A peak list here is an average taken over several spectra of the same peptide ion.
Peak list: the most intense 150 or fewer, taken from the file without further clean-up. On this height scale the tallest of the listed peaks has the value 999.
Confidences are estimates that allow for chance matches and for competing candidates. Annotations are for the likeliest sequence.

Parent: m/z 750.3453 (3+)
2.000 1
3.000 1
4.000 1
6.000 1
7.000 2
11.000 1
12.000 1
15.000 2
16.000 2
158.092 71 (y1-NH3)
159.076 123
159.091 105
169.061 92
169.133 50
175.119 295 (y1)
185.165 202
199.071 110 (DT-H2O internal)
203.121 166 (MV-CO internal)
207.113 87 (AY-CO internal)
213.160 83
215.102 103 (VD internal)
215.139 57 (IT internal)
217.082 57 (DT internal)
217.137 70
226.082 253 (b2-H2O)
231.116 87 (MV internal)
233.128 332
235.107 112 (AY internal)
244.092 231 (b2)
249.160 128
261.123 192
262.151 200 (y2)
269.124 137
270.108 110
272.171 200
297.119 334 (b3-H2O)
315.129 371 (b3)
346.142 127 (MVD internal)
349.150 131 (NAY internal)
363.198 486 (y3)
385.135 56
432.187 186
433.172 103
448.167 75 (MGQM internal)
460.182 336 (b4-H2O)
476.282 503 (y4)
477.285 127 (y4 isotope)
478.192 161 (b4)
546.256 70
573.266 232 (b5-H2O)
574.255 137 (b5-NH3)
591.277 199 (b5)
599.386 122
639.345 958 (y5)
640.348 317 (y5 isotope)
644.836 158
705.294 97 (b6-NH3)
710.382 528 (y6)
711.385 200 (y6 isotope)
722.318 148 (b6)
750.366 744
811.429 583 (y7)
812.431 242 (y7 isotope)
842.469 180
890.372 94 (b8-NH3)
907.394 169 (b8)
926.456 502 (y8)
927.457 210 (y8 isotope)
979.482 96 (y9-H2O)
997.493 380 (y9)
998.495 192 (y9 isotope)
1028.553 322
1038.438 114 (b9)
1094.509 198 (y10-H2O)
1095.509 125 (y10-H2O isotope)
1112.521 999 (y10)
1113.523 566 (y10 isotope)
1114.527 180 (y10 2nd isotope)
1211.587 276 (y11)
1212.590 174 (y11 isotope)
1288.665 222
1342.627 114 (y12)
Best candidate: ENAYLMGQMVDADTAYITSR [firm]
PTMs: none | Chemical formula: C95H149N25O34S2 | Calculated monoisotopic mass: 2248.0140 Da | Share of listed intensity explained: 76% | Organism: Escherichia coli

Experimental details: The specimen is from Escherichia coli. Precursor fragmentation: HCD.